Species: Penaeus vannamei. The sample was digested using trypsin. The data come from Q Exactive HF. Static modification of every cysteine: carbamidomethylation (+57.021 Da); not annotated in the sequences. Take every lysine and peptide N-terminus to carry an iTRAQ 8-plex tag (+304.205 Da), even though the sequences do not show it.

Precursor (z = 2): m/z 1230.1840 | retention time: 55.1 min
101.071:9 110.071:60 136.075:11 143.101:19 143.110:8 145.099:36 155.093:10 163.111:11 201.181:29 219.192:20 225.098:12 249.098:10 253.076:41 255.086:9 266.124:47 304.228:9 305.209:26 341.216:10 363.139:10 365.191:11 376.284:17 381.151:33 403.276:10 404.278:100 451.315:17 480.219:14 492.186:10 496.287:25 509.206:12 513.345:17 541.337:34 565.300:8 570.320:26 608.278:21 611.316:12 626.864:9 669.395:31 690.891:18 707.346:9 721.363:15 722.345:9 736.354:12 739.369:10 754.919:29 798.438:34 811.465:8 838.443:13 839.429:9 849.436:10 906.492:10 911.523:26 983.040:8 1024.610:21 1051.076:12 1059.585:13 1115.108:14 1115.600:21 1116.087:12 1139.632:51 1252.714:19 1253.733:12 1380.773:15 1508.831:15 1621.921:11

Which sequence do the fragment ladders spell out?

The precursor is at m/z 1230.1840, its charge is 2+, and its neutral mass is 2458.353 Da.

Take water plus a proton (19.018) as the start and read the y series from the C-terminus:
y ion 496.287: +477.269 = residues not identified by this step
y ion 611.316: +115.029 = D
y ion 739.369: +128.053 = Q
y ion 838.443: +99.074 = V
Subtracting the last y ion from MH+: 1620.92 = residues not identified by this step

The b series is read from the N-terminus and starts from a proton (1.007):
b1 404.278: +403.271 = V with the terminal +304.21
b2 541.337: +137.059 = H
b3 669.395: +128.058 = Q
b4 798.438: +129.043 = E
b5 911.523: +113.085 = L/I
b6 1024.610: +113.087 = L/I
b7 1139.632: +115.022 = D
b8 1252.714: +113.082 = L/I
b9 1380.773: +128.059 = Q
b10 1508.831: +128.058 = Q
b11 1621.921: +113.090 = L/I

Sequence with mass gaps: VHQELLDLQQLVQD[477.269 Da]. L = Leu or Ile.

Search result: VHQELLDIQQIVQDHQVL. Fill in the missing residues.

HQVL weighs 477.270, for the gap of 477.269.
Calculated mass 2458.349 Da; observed 2458.353 Da.

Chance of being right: 0.99
Peak labels: immonium Q = 101.07; immonium H = 110.07; HQ internal = 266.12; y_3-H2O = 341.22; HQV internal = 365.19; a_1 = 376.28; QDH internal = 381.15; b_1 = 404.28; VQDH internal = 480.22; y_4 = 496.29; QDHQ internal = 509.21; a_2 = 513.35; b_2 = 541.34; y_5 = 611.32; b_3 = 669.40; b_9^2+ = 690.89; y_6-H2O = 721.36; y_6-NH3 = 722.35; y_6 = 739.37; b_10^2+ = 754.92; b_4 = 798.44; b_11^2+ = 811.47; y_7 = 838.44; b_5 = 911.52; b_6 = 1024.61; b_15^2+ = 1051.08; b_16^2+ = 1115.11; b_16^2+ isotope = 1115.60; b_7 = 1139.63; b_8 = 1252.71; b_9 = 1380.77; b_10 = 1508.83; b_11 = 1621.92